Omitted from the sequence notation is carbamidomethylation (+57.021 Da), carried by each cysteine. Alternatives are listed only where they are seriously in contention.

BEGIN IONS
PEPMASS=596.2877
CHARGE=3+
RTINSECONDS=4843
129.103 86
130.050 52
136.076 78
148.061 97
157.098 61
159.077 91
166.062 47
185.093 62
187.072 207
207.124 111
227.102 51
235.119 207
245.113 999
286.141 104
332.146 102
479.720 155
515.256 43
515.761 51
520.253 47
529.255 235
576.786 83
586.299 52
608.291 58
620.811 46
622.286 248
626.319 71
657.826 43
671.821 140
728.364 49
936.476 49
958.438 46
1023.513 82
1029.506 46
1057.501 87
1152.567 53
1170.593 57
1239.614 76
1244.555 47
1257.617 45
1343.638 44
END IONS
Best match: DAVPHPRFYCVLSPE
Conf.: 99%
Modified residues: only the fixed ones
Formula: C81H119N21O23S
Monoisotopic mass: 1785.8508 Da
Bond coverage: 8 of 14
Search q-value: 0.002
Observed mass: 1785.841 Da
Cleavage: one end was not made by the enzyme
Order not fixed by the main ion series: D1-A2, P4-H5, P6-C10
Peak assignments: 245.113 y2+ | 622.286 b10++ | 235.119 internal PH | 187.072 b2+ | 671.821 b11++ | 207.124 internal PH-CO | 286.141 b3+ | 332.146 y3+ | 148.061 y1+ | 159.077 a2+ | 136.076 imm Y | 185.093 internal SP | 157.098 internal SP-CO | 130.050 y1-H2O+ | 227.102 y2-H2O+ | 728.364 b12++ | 520.253 b5+

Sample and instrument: Digestion protease: Asp-N. These are HCD spectra acquired on Orbitrap Exploris 480.